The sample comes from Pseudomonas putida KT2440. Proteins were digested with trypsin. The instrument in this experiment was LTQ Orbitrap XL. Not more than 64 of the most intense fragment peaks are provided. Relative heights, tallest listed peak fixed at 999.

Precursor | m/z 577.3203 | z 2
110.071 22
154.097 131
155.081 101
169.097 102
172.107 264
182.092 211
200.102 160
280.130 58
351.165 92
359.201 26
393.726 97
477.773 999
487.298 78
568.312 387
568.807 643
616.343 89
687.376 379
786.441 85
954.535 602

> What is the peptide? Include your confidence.
QAPAVAEKSPR (prob. 99%)

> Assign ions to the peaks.
169.10 = int(AP), 172.11 = a2, 182.09 = b2-18, 200.10 = b2, 280.13 = b3-17, 351.17 = b4-17, 359.20 = y3, 393.73 = y7^2, 477.77 = y9^2, 487.30 = y4, 568.31 = precursor-18^2, 568.81 = precursor-17^2, 616.34 = y5, 687.38 = y6, 786.44 = y7, 954.54 = y9

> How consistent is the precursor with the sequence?
+0.8 ppm, based on a calculated m/z of 577.3198.

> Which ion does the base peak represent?
It is y9^2 at m/z 477.773: the last 9 residues (PAVAEKSPR), charge 2+.

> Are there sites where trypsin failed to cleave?
The number of missed sites is 1: after K8.

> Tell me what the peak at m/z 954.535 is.
m/z 954.535, ion y9, the last 9 residues (PAVAEKSPR), charge 1+.